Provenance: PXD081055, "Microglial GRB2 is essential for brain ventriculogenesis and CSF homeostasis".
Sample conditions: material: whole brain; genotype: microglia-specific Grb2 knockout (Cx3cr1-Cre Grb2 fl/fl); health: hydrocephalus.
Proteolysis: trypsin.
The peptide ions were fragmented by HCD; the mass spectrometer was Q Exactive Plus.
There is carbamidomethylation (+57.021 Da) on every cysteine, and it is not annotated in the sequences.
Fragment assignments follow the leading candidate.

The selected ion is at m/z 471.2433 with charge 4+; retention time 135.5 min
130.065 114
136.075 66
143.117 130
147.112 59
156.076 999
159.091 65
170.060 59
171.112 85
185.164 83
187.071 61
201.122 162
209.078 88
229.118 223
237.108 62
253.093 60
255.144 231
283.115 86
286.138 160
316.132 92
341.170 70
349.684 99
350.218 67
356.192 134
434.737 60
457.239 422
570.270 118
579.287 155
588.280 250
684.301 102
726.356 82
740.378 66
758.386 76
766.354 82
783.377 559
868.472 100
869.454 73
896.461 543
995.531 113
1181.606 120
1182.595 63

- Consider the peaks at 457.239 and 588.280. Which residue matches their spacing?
  Between the peaks lies a gap of 131.041, matching methionine (M), for which the residue mass is 131.040.

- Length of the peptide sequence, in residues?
  Residue count: 17.

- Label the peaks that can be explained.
  - 156.076: y1
- 783.377: b7
- 896.461: b8
- 457.239: y4
- 588.280: y5
- 255.144: y2
- 229.118: int VE
- 201.122: int TV
- 286.138: int VEG
- 579.287: b5
- 356.192: y3
- 143.117: int GI-CO
- 570.270: y5-H2O
- 995.531: b9
- 171.112: int GI
- 185.164: a2
- 726.356: b6
- 766.354: b7-NH3
- 758.386: y7
- 350.218: b3
- 740.378: y7-H2O
- 187.071: int EG
- 253.093: int HD

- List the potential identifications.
  VIHDNFGIVEGLMTTVH
Probability correct: 99%

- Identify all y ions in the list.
  y1, y2, y3, y4, y5 and y7.

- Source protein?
  Glyceraldehyde-3-phosphate dehydrogenase (Gapdh, P16858), residues 161 to 177; number of other genes with the same peptide: 3.